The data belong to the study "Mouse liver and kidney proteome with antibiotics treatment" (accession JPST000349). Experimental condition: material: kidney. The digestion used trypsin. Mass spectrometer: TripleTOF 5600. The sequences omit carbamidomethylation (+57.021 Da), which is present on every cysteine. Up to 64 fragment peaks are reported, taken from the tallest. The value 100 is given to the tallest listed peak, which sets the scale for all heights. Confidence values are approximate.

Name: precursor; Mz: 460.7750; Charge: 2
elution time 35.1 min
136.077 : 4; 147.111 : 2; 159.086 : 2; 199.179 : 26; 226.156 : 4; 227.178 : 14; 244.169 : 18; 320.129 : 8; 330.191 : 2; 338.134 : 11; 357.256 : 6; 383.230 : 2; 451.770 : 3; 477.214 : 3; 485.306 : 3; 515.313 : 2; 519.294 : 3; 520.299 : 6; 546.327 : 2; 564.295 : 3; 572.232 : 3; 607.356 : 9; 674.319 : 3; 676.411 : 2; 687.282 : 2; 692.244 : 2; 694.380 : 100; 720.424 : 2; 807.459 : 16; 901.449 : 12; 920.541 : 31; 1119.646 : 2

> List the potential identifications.
IISSYLPK 99%

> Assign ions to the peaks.
136.08 is imm. Y, 147.11 is y(1), 199.18 is a(2), 226.16 is y(2)-H2O, 227.18 is b(2), 244.17 is y(2), 357.26 is y(3), 383.23 is b(4)-H2O, 451.77 is p-H2O^2+, 564.30 is b(5), 607.36 is y(5), 694.38 is y(6), 807.46 is y(7)

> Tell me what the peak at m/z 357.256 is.
The peak at m/z 357.256 is y(3): the last 3 residues (LPK), charge 1+.

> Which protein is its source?
Sodium- and chloride-dependent transporter XTRP3B (Slc6a20b, O88575), residues 466 to 473 (other genes whose proteins hold it: 1).